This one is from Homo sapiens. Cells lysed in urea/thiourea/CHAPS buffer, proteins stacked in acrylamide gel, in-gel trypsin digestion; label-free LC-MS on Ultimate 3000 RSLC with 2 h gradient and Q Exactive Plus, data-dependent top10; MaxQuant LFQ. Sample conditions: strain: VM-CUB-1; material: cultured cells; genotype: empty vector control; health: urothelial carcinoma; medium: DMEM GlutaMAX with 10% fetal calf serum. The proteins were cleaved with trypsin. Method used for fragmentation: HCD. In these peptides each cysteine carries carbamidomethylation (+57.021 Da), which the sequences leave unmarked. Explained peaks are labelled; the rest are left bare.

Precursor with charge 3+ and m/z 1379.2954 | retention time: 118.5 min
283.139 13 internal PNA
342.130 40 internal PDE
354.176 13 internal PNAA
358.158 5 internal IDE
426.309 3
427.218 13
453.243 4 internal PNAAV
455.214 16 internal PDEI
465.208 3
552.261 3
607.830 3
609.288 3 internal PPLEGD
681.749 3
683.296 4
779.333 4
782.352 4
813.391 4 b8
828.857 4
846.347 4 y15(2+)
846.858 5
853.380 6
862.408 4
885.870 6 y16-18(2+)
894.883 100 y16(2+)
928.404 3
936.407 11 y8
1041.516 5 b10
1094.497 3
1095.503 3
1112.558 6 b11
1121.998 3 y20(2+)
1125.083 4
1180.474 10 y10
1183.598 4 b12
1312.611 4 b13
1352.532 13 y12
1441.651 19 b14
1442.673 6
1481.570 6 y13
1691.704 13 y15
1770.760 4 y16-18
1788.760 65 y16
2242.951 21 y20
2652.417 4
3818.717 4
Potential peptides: {"LGLGIDEDEVAAEEPNAAVPDEIPPLEGDEDASRMEEVD": "90%"}
Elemental formula: C173H271N43O72S; Calculated monoisotopic mass: 4134.8587 Da; Intensity explained: 82%; Backbone bonds with an ion: 13 of 38; Taxon: Homo sapiens; Neutral mass: 4134.864 Da